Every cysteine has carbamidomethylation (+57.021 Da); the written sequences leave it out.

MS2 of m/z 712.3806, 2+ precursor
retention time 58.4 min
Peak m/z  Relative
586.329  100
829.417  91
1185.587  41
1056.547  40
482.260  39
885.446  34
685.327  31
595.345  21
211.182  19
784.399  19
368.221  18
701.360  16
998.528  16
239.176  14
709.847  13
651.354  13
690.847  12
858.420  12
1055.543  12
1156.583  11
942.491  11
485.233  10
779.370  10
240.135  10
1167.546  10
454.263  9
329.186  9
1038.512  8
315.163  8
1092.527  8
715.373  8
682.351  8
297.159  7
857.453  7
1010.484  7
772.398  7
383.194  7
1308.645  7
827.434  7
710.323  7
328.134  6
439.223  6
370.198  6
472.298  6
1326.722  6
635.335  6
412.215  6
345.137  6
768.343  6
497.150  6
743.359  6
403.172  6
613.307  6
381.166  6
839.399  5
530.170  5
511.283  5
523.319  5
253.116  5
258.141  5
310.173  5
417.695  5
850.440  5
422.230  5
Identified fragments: 586.329: y5, 701.360: y6 +D, 772.398: y7 +A, 829.417: y8 +G, 942.491: y9 +L, 1056.547: y10 +N, 1185.587: y11 +E, 239.176: b2 +(+26.02)-VL, 368.221: b3 +E, 482.260: b4 +N, 595.345: b5 +L, 635.335: b6-NH3, 211.182: a2, 454.263: a4
Peptide: (+26.02)-VLENLGADPSNIR
Match confidence: fairly high, 85%
Other possibilities: none close
Mods: an acetaldehyde adduct on the N-terminus
Matched intensity: 50%
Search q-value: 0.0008
Neutral mass: 1422.747 Da

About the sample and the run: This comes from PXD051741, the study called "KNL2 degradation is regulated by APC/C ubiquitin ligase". Source species: Arabidopsis thaliana. Sample details: extract: IgG bead affinity purification, in-gel tryptic digest. Proteolysis: trypsin. Note that the instrument was maXis.